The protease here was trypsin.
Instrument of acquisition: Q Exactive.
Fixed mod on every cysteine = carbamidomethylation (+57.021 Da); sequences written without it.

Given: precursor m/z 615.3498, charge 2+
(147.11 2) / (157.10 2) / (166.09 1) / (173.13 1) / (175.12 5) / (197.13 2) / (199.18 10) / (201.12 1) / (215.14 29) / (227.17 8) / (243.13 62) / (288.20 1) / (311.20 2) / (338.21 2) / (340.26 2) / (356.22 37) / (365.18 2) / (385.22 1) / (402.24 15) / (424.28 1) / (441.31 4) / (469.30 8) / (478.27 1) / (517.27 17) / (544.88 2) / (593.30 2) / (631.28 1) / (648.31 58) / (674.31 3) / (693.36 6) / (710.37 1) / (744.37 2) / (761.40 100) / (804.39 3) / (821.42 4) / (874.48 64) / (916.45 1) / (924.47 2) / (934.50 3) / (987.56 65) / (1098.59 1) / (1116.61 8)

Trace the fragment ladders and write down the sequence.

The neutral mass of the precursor (m/z 615.3498, 2+) is 1228.685 Da.

y series read C-terminus first; origin at water plus a proton (19.018):
y1 175.12: +156.10 = R
y2 288.20: +113.08 = L/I
y3 402.24: +114.04 = N
y4 517.27: +115.03 = D
y5 648.31: +131.04 = M
y6 761.40: +113.09 = L/I
y7 874.48: +113.08 = L/I
y8 987.56: +113.08 = L/I
y9 1116.61: +129.05 = E
Spacing between the final y ion and MH+: 113.08 = L/I

Beginning at a proton (1.007), read the b ions from the N-terminus:
b2 243.13: +242.12 = perhaps E + L/I, or K + N (order unknown)
b3 356.22: +113.09 = L/I
b4 469.30: +113.08 = L/I

So the match is LELLLMDNLR, and its mass works out to 1228.685 Da. The mass differences alone cannot distinguish L from I.

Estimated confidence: 0.99
Ions assigned: y1 = 175.12 | LL-CO internal = 199.18 | a2 = 215.14 | LL internal = 227.17 | b2 = 243.13 | y2 = 288.20 | b3-H2O = 338.21 | LLL internal = 340.26 | b3 = 356.22 | y3-NH3 = 385.22 | y3 = 402.24 | a4 = 441.31 | b4 = 469.30 | y4 = 517.27 | y5-NH3 = 631.28 | y5 = 648.31 | y6-NH3 = 744.37 | y6 = 761.40 | y7 = 874.48 | y8 = 987.56 | y9-H2O = 1098.59 | y9 = 1116.61